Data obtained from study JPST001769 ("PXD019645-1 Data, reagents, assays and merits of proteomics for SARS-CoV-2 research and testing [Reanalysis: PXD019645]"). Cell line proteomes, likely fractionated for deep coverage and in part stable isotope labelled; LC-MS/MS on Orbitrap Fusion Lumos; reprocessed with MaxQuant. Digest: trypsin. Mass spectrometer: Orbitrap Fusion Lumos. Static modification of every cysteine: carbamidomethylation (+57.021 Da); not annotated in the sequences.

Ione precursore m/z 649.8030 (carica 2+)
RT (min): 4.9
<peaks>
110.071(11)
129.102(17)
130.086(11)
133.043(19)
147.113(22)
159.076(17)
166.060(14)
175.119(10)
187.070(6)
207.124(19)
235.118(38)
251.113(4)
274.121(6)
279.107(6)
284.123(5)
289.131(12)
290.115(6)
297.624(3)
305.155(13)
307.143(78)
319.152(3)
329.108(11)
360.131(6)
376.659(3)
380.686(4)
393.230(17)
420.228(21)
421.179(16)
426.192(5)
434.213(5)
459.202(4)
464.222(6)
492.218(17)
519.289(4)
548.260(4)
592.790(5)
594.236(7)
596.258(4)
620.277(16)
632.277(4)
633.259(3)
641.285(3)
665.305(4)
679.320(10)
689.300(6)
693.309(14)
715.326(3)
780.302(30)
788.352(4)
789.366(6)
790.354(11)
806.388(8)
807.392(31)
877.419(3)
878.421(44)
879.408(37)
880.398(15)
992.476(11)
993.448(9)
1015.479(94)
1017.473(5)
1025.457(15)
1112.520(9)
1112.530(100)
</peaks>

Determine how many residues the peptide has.
Residues: 11.

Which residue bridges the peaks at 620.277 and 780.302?
gap=160.025; residue=cysteine (C) with carbamidomethylation; residue mass=160.031

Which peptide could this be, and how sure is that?
- DAPHAQCVLCK (0.99)

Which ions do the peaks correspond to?
110.07 is immonium H, 129.10 is y1-H2O, 130.09 is y1-NH3, 133.04 is immonium C(cam), 147.11 is y1, 159.08 is a2, 187.07 is b2, 207.12 is int(PH-CO), 235.12 is int(PH), 274.12 is int(LC), 284.12 is b3, 289.13 is y2-H2O, 290.12 is y2-NH3, 307.14 is y2, 360.13 is int(AQC), 420.23 is y3, 421.18 is b4, 434.21 is int(PHAQ), 459.20 is int(AQCV), 464.22 is a5, 492.22 is b5, 519.29 is y4, 548.26 is y9-NH3²⁺, 620.28 is b6, 641.29 is p-NH3²⁺, 679.32 is y5, 693.31 is int(PHAQCV), 780.30 is b7, 790.35 is y6-NH3, 807.39 is y6, 878.42 is y7, 992.48 is b9, 1015.48 is y8, 1112.53 is y9

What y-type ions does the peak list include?
y1, y2, y3, y4, y5, y6, y7, y8 and y9.

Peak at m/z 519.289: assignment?
Assignment for m/z 519.289: y4, i.e. the last 4 residues (VLCK), charge 1+.